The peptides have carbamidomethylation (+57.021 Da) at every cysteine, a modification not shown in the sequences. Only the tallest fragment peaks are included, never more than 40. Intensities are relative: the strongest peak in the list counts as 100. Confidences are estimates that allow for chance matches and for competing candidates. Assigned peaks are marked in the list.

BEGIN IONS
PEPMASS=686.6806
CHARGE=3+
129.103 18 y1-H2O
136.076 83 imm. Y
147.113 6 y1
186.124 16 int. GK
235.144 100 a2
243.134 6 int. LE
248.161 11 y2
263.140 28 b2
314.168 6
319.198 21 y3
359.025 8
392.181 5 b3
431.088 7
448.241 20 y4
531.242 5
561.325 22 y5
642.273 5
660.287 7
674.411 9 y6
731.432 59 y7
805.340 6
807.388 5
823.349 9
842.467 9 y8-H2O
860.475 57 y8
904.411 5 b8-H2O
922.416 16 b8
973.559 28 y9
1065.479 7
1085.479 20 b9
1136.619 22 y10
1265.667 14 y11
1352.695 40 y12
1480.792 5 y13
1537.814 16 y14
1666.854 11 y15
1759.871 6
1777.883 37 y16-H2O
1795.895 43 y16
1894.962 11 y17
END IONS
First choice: YVEEGKSEYLEGLLEATK
Confidence: confident, 99%
Modifications: none
Calculated mass: 2057.0205 Da
Cleavages seen: 17 of 17
From protein: Leucine-rich PPR motif-containing protein, mitochondrial (LOC113497831, A0A7E5VYJ3)
Taxon: Trichoplusia ni
Neutral mass: 2057.020 Da
Stretches of unproven order: none

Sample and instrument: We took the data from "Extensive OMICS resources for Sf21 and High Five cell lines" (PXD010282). Organisms in this study: Spodoptera frugiperda and Trichoplusia ni. Recorded for this sample: strain: High Five; material: cells; extract: tryptic peptides, high pH reversed-phase prefractionated; method: MaxQuant Andromeda peak list, HCD FTMS. Protease: trypsin. Note that fragments of known charge are reported as if singly charged.